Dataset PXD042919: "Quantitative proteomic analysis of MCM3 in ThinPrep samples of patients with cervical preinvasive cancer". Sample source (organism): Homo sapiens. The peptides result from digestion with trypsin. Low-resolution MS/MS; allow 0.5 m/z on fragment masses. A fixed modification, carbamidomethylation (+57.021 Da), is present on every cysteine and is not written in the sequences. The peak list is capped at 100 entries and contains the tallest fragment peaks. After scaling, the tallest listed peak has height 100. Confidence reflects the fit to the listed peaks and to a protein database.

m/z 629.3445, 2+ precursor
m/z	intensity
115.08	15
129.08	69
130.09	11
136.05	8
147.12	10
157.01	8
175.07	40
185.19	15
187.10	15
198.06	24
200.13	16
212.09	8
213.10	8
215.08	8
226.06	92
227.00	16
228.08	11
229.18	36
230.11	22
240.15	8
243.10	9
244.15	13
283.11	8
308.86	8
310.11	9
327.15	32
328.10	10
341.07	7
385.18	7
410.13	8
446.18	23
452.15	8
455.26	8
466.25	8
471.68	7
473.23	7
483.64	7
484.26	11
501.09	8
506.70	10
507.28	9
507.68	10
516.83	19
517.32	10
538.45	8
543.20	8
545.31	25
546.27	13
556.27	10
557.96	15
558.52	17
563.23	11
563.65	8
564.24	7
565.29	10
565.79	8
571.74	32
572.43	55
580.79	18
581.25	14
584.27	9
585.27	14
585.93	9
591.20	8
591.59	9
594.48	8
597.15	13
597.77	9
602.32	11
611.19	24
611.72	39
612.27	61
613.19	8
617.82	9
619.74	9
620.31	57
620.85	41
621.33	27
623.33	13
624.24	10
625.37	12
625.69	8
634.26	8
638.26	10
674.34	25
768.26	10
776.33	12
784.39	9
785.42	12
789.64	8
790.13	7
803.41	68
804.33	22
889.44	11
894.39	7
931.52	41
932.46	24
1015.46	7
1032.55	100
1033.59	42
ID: PQTKEEVASLR - confident
Elemental formula: C53H92N16O19
Monoisotopic mass: 1256.6725 Da
Mass error: +1.6 ppm
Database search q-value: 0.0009
Protein: Periplakin (PPL, O60437)
Protein positions: 1302-1312
Measured neutral mass: 1256.674 Da
Peptide ends: one end was not made by the enzyme
Order taken from the database: A8-L10
Annotation:
mz,ion
157.01,y1-H2O+
175.07,y1+
198.06,a2+
226.06,b2+
310.11,b3-NH3+
327.15,b3+
446.18,y4+
455.26,b4+
466.25,y8++
516.83,y9++
545.31,y5+
580.79,y10++
584.27,b5+
620.31,p-H2O++
674.34,y6+
785.42,y7-H2O+
803.41,y7+
804.33,y7+ isotope
931.52,y8+
932.46,y8+ isotope
1015.46,y9-NH3+
1032.55,y9+
1033.59,y9+ isotope